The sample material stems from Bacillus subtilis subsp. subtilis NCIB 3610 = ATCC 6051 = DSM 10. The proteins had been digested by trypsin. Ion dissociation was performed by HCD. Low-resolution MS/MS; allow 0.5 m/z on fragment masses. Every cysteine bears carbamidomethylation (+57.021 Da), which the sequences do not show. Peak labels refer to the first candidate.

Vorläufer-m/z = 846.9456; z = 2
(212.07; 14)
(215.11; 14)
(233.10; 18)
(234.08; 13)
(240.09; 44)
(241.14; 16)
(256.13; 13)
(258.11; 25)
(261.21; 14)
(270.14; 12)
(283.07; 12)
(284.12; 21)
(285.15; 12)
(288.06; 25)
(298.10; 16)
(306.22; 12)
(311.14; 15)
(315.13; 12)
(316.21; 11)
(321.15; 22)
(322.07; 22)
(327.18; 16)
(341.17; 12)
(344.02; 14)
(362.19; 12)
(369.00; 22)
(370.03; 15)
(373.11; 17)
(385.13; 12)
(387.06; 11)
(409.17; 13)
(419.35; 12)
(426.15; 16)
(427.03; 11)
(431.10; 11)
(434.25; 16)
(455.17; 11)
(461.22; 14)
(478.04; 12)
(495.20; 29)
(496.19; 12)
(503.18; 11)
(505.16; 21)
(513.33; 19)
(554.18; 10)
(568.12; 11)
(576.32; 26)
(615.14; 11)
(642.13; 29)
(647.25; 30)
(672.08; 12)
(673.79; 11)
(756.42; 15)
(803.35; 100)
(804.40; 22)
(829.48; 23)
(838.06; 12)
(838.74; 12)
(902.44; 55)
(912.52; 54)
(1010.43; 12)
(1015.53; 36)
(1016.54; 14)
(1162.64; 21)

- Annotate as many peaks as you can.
  234.08 (y(2)); 240.09 (b(2)-H2O); 258.11 (b(2)); 321.15 (y(3)); 369.00 (b(3)-H2O); 387.06 (b(3)); 426.15 (b(4)-H2O); 434.25 (y(4)); 503.18 (a(5)); 505.16 (y(5)); 576.32 (y(6)); 647.25 (y(7)); 803.35 (y(9)); 804.40 (y(9) isotope); 838.06 (p-H2O^2); 902.44 (y(10)); 1015.53 (y(11)); 1016.54 (y(11) isotope); 1162.64 (y(12))

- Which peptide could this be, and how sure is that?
  EQEGSFLVGVAAALSSK (0.99)

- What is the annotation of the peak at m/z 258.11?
  m/z 258.11 is identified as b(2), representing the first 2 residues (EQ), charge 1+.